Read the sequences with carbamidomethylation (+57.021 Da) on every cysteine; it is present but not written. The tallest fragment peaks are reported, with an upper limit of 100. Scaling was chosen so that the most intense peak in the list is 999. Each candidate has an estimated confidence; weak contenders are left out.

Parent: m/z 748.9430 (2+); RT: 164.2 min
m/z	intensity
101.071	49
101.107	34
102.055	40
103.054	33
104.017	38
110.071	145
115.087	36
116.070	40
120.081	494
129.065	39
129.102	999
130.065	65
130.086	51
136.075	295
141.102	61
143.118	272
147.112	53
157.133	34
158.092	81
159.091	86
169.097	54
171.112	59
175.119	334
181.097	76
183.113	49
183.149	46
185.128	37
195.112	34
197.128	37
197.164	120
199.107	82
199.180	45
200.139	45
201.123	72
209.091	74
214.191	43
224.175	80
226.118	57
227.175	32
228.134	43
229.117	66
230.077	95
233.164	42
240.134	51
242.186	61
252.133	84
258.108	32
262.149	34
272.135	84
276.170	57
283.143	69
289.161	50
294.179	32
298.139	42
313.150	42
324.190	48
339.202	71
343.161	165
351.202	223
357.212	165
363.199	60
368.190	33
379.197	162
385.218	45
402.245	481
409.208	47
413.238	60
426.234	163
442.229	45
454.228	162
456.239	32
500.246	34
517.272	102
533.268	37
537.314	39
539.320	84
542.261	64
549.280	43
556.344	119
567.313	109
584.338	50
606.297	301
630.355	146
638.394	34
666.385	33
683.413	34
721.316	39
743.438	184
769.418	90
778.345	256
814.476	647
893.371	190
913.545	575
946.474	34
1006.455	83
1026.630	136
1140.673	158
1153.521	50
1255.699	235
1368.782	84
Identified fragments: y(1) +R (175.119), y(2) +N (289.161), y(3) +I (402.245), y(4) +D (517.272), y(5) +L (630.355), y(6) +I (743.438), y(7) +A (814.476), y(8) +V (913.545), y(9) +L (1026.630), y(10) +N (1140.673), y(11) +D (1255.699), y(12) +L (1368.782), b(2) +KL (242.186), b(3) +D (357.212), b(5) +NL (584.338), b(6) +V (683.413), y(1)-NH3 (158.092), y(2)-NH3 (272.135), y(3)-NH3 (385.218), y(4)-NH3 (500.246), b(2)-H2O (224.175), b(3)-H2O (339.202), b(4)-NH3 (454.228), b(5)-NH3 (567.313), b(6)-NH3 (666.385), b(10)-H2O++ (539.320), a(1) (101.107), a(2) (214.191), a(5) (556.344), int LDN (343.161), int AILD (413.238), int DNLV (442.229)
Best candidate: KLDNLVAILDINR (confidence 99%)
PTMs: none; Precursor mass error: -0.5 ppm; Share of listed intensity explained: 42%; Bond coverage: 12 of 12; Protein: Transketolase (TKT, P29401); Location: 174-186; Observed mass: 1495.871 Da

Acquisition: Source species: Homo sapiens. Recorded for this sample: material: primary fibroblasts; treatment: interleukin 1-beta; extract: cytoplasmic fraction; method: Q Exactive, data-dependent, label-free. Acquired with HCD fragmentation.